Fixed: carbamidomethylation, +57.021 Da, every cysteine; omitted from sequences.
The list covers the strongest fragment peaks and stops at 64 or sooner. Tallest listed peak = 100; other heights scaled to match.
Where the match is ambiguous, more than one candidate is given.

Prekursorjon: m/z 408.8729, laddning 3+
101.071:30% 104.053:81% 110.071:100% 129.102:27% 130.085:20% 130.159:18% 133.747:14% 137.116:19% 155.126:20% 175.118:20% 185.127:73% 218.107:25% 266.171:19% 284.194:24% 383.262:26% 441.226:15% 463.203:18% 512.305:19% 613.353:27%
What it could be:
1. QSQHMTEVVR[Label:13C(6)15N(4)]: 99%
Modified residues: a heavy SILAC label on R10
Elemental formula: C43[13C]6H83N13[15N]4O17S
Calculated monoisotopic mass: 1223.5956 Da
Precursor mass error: +1.0 ppm
Intensity explained: 69%
Backbone bonds with an ion: 6 of 9
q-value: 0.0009
Taxon: Homo sapiens
Order taken from the database: Q1-Q3, H4-M5
Assignments:
a1 101.071
Imm-M 104.053
Imm-H 110.071
y1 185.127
y2 284.194
y3 383.262
y7++ 441.226
b4-H2O 463.203
y4 512.305
y5 613.353

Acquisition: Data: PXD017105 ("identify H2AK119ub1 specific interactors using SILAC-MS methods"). The sample was sourced from Homo sapiens. Experimental condition: strain: HEK293T; material: nuclear extract pull-down; extract: mononucleosome pull-down, in-gel digest; bait: H2AK119ub1 mononucleosome and unmodified H2A mononucleosome mixed. Digest: trypsin. The instrument was Q Exactive, and the fragmentation method was HCD.